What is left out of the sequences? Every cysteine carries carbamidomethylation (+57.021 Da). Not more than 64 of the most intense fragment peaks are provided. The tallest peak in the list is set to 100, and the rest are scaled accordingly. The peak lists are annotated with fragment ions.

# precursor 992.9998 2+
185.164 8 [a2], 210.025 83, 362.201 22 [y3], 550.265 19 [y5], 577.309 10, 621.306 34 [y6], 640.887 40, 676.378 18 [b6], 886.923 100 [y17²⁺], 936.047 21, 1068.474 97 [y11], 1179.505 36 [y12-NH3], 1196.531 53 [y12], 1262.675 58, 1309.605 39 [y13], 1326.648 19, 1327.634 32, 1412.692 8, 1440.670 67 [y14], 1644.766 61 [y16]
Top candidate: VIKGFMIQGGGFEAGMSQK (0.99)
Calculated mass: 1983.9910 Da | Backbone bonds with an ion: 9 of 18 | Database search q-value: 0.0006 | Protein's organism: Pseudomonas putida | Residues the ladder does not order: V1-I2, G4-F5, G9-E13, G15-M16, S17-K19

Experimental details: Species: Pseudomonas putida KT2440. Conditions of this sample: strain: PaW85 (KT2440 isogenic); material: whole cells; genotype: rluA deletion; medium: M9 glucose + casamino acids; time: mid-log phase. Proteolytic enzyme: trypsin. The experiment used LTQ Orbitrap XL as its mass spectrometer.